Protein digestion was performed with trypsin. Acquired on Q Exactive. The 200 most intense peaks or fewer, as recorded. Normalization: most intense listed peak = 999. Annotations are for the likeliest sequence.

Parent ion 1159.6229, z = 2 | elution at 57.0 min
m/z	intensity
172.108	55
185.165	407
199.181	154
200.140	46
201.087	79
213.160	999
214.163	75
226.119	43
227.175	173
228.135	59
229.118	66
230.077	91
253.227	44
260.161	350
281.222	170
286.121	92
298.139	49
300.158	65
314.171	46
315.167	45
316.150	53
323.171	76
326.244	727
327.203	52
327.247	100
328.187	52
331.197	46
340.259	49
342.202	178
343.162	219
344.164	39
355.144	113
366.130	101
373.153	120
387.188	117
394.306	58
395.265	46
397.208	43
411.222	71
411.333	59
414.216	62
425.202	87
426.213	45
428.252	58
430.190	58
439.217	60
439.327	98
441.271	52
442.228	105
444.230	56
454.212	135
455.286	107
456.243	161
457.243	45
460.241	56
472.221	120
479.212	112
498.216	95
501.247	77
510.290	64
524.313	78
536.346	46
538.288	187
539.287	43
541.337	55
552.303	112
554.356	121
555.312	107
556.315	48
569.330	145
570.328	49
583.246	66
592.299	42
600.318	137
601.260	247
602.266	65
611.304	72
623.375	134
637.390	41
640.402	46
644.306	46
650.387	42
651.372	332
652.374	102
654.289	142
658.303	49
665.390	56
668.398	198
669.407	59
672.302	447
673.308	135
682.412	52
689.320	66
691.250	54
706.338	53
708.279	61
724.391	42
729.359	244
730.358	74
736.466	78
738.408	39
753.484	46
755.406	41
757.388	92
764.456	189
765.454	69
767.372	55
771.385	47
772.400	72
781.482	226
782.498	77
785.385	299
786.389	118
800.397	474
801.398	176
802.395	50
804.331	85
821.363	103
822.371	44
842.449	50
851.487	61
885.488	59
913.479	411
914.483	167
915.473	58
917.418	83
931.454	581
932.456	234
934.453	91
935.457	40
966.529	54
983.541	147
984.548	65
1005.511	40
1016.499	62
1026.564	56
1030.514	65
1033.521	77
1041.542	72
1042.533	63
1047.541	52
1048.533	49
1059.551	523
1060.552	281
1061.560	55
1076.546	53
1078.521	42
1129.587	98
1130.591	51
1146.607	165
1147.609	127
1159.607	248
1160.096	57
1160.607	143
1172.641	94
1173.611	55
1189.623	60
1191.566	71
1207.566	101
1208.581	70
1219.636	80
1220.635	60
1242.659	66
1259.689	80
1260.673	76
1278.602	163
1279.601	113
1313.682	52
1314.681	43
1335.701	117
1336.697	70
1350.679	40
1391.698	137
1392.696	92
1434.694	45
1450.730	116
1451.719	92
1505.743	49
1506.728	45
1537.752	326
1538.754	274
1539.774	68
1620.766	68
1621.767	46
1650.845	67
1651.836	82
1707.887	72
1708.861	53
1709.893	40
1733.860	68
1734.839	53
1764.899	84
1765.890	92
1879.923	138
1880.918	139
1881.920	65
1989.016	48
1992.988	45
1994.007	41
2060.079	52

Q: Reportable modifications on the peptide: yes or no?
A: The answer is no.

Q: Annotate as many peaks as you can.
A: [(260.16, "y2 +IQ"), (331.20, "y3 +A"), (460.24, "y4 +E"), (931.45, "y9"), (1059.55, "y10 +K"), (1172.64, "y11 +I"), (1335.70, "y12 +Y"), (1450.73, "y13 +D"), (1537.75, "y14 +S"), (1650.85, "y15 +L"), (1764.90, "y16 +N"), (1879.92, "y17 +D"), (1992.99, "y18 +L"), (213.16, "b2 +VL"), (326.24, "b3 +L"), (439.33, "b4 +L"), (554.36, "b5 +D"), (668.40, "b6 +N"), (781.48, "b7 +L"), (983.54, "b9 +SD"), (1146.61, "b10 +Y"), (1259.69, "b11 +I"), (314.17, "y3-NH3"), (442.23, "y4-H2O"), (1041.54, "y10-H2O"), (536.35, "b5-H2O"), (650.39, "b6-H2O"), (651.37, "b6-NH3"), (764.46, "b7-NH3"), (851.49, "b8-NH3"), (1129.59, "b10-NH3"), (1242.66, "b11-NH3"), (185.17, "a2"), (411.33, "a4"), (640.40, "a6"), (753.48, "a7"), (199.18, "int LL-CO"), (200.14, "int NL-CO"), (201.09, "int EA"), (227.18, "int LL"), (228.14, "int NL"), (229.12, "int LD"), (230.08, "int DN"), (286.12, "int PGM"), (298.14, "int LSD-H2O"), (315.17, "int NLS"), (316.15, "int LSD"), (340.26, "int LLL"), (342.20, "int LLD"), (343.16, "int LDN"), (366.13, "int SDY"), (373.15, "int PGMS"), (387.19, "int SVEA"), (414.22, "int KPGM"), (455.29, "int LLLD"), (456.24, "int LLDN"), (472.22, "int PGMSV"), (479.21, "int LSDY"), (214.16, "b2 isotope"), (327.25, "b3 isotope"), (344.16, "int LDN isotope"), (457.24, "int LLDN isotope"), (652.37, "b6-NH3 isotope"), (669.41, "b6 isotope"), (765.45, "b7-NH3 isotope"), (932.46, "y9 isotope"), (984.55, "b9 isotope"), (1060.55, "y10 isotope"), (1061.56, "y10 2nd isotope"), (1130.59, "b10-NH3 isotope"), (1147.61, "b10 isotope"), (1336.70, "y12 isotope"), (1538.75, "y14 isotope"), (1651.84, "y15 isotope"), (1765.89, "y16 isotope"), (1880.92, "y17 isotope"), (1881.92, "y17 2nd isotope"), (1994.01, "y18 isotope")]

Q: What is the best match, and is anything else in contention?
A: VLLLDNLSDYIKPGMSVEAIQ
Probability correct: 99%